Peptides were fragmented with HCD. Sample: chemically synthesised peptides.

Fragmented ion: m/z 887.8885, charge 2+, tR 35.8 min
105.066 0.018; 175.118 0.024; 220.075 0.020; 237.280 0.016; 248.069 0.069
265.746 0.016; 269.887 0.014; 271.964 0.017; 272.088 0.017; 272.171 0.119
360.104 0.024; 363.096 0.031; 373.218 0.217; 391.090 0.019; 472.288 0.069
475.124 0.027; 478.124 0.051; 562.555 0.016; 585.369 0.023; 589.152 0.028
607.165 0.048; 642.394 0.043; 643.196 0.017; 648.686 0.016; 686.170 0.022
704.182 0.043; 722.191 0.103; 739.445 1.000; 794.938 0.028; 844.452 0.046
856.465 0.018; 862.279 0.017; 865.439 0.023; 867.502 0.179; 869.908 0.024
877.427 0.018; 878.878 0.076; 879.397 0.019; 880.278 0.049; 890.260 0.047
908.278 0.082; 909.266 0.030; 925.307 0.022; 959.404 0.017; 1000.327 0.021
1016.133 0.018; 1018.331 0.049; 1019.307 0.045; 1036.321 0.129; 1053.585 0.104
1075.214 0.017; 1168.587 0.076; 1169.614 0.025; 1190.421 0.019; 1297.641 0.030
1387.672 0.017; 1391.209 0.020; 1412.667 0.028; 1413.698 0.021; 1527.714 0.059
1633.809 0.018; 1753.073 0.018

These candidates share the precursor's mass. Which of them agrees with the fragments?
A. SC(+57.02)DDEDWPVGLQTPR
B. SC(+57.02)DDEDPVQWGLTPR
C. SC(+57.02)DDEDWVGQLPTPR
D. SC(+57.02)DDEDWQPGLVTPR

Final answer: D, SC(+57.02)DDEDWQPGLVTPR. Totals of matched b and y ions: 14 for A, 12 for B, 14 for C and 20 for D.

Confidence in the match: firm, 99%
Marked peaks: 175.118 y1, 220.075 a2, 248.069 b2, 272.171 y2, 360.104 int DDE, 363.096 b3, 373.218 y3, 391.090 int C(+57.02)DD, 472.288 y4, 478.124 b4, 585.369 y5, 589.152 b5-H2O, 607.165 b5, 642.394 y6, 704.182 b6-H2O, 722.191 b6, 739.445 y7, 867.502 y8, 878.878 precursor-H2O²⁺, 880.278 a7, 890.260 b7-H2O, 908.278 b7, 1018.331 b8-H2O, 1019.307 b8-NH3, 1036.321 b8, 1053.585 y9, 1190.421 b10, 1297.641 y11, 1412.667 y12, 1527.714 y13